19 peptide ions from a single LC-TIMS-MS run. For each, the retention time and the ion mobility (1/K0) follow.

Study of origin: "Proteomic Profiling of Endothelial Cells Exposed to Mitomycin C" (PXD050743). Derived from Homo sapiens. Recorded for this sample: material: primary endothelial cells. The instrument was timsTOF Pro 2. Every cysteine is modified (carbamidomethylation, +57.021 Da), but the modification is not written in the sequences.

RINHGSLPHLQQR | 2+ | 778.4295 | 11.6 min | 1.030
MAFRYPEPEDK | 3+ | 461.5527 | 20.4 min | 0.745
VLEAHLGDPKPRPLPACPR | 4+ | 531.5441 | 19.5 min | 0.889
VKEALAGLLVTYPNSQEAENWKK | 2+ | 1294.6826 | 39.9 min | 1.421
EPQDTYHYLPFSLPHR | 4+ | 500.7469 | 39.8 min | 0.790
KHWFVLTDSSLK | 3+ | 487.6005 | 29.8 min | 0.754
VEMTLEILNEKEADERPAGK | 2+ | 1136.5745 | 32.8 min | 1.278
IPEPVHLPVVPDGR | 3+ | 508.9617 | 37.9 min | 0.833
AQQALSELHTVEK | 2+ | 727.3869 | 16.7 min | 1.007
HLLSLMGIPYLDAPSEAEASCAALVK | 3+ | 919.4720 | 59.4 min | 1.132
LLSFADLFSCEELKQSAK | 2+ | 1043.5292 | 56.7 min | 1.287
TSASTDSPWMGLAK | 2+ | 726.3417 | 33.0 min | 0.977
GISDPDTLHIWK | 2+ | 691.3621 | 33.1 min | 0.985
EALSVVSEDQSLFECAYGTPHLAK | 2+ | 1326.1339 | 48.5 min | 1.324
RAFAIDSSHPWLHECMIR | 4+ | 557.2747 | 32.5 min | 0.871
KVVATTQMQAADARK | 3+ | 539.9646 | 8.2 min | 0.831
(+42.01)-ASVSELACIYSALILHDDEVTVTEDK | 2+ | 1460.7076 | 63.6 min | 1.441
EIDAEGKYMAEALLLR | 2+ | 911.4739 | 49.2 min | 1.173
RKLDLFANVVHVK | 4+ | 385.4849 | 29.3 min | 0.726